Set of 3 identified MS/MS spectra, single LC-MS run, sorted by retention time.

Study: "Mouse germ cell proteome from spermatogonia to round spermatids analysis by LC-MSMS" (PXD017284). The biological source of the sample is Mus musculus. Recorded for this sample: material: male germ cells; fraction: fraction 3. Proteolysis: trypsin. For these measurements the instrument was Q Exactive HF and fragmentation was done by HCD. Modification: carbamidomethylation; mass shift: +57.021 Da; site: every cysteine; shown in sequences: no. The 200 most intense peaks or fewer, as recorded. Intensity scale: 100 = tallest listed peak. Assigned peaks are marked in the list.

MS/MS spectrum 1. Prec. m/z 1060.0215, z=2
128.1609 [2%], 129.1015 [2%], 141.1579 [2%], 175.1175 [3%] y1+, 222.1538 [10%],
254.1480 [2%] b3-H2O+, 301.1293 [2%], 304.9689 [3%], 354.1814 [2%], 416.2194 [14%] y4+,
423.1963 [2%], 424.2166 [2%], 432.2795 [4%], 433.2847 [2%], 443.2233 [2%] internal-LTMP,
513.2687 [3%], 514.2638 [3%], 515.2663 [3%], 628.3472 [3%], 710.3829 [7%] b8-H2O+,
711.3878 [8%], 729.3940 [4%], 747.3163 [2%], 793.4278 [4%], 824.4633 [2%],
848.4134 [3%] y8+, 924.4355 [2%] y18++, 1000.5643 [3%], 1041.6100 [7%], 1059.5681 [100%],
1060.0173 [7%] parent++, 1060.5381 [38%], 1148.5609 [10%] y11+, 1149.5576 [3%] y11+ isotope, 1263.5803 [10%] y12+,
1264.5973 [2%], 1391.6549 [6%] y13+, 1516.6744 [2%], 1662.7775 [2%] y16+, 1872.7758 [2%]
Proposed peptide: ASLGQASIQN[+0.9840]GKDSLTMPGSR 90%

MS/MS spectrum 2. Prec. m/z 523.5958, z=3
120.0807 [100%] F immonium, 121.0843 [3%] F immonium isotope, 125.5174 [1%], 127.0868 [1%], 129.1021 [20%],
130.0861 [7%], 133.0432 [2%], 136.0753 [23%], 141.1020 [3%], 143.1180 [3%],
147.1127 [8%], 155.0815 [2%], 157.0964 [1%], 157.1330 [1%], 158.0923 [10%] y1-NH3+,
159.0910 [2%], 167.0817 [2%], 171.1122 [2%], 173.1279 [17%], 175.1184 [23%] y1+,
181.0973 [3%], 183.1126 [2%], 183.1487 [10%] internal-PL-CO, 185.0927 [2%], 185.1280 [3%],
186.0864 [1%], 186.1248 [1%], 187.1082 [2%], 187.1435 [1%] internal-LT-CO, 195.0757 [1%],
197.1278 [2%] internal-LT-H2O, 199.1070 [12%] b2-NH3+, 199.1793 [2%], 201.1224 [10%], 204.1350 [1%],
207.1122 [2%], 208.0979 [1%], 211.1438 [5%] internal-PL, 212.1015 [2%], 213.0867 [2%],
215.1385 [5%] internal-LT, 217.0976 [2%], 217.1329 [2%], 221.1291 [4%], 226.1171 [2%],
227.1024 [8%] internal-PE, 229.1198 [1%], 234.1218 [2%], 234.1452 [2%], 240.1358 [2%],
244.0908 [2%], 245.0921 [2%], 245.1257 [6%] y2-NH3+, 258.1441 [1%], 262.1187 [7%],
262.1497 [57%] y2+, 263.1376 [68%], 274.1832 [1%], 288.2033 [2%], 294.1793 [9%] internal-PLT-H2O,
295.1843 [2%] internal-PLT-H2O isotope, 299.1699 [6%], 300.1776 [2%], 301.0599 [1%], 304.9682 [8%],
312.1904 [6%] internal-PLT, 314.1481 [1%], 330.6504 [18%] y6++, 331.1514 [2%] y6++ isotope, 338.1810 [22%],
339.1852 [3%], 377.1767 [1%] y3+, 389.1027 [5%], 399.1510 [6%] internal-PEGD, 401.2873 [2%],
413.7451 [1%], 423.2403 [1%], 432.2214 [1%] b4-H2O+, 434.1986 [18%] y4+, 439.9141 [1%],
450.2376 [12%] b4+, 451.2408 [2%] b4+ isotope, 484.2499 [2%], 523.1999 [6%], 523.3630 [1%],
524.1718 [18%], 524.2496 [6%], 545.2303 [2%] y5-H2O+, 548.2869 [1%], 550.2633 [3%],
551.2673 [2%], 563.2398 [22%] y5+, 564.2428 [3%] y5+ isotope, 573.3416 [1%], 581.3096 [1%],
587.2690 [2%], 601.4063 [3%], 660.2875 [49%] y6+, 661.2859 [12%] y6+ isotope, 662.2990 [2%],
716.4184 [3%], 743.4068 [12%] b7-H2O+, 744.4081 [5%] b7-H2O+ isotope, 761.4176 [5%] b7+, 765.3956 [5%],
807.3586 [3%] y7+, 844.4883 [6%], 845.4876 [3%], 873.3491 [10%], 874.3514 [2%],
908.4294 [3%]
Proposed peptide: KSSFPLTFPEGDSR as its M+1 isotope 99%

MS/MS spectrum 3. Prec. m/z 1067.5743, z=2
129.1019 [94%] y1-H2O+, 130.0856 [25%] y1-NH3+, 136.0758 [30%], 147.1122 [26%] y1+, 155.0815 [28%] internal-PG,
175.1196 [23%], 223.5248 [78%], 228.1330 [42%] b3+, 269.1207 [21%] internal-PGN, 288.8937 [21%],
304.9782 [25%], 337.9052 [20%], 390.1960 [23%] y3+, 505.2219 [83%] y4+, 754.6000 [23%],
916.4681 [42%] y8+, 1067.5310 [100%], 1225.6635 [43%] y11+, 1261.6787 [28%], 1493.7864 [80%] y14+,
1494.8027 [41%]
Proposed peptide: LGGLTQAPGNPVLAVQIN[+0.9840]QDK 90%